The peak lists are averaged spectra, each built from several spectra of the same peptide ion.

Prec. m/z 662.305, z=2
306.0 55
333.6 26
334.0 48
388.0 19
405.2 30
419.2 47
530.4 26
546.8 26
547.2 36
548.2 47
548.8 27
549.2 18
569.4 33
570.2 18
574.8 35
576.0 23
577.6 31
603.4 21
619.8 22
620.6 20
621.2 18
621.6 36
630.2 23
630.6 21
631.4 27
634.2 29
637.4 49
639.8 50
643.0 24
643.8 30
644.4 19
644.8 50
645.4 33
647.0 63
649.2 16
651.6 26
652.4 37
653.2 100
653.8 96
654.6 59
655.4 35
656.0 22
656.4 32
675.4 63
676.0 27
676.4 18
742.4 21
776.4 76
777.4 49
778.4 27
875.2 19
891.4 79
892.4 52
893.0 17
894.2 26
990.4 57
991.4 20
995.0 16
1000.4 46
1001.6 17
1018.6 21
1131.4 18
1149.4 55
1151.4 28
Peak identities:
- y3 +LMR, 419.2
- y4 +Q, 547.2
- y5 +Q, 675.4
- y6 +T, 776.4
- y7 +D, 891.4
- y8 +V, 990.4
- y9²⁺ +M(ox), 569.4
- b3 +ADM(ox), 334.0
- b5 +VD, 548.2
- b6 +T, 649.2
- b9 +QQL, 1018.6
- b10 +M, 1149.4
- b10-H2O, 1131.4
- a4, 405.2
- y2 or a3, 306.0
- precursor-H2O²⁺, 653.2
- y6 iso1, 777.4
- y7 iso1, 892.4
- y8 iso1, 991.4
Candidate peptides:
1) ADM(ox)VDTQQLMR (0.99)
Elemental formula: C52H90N16O20S2 | Explained intensity: 40%

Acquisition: Biological source: Danio rerio. Spectra were acquired by CID fragmentation. The fragment scans are low resolution (about ±0.5 m/z).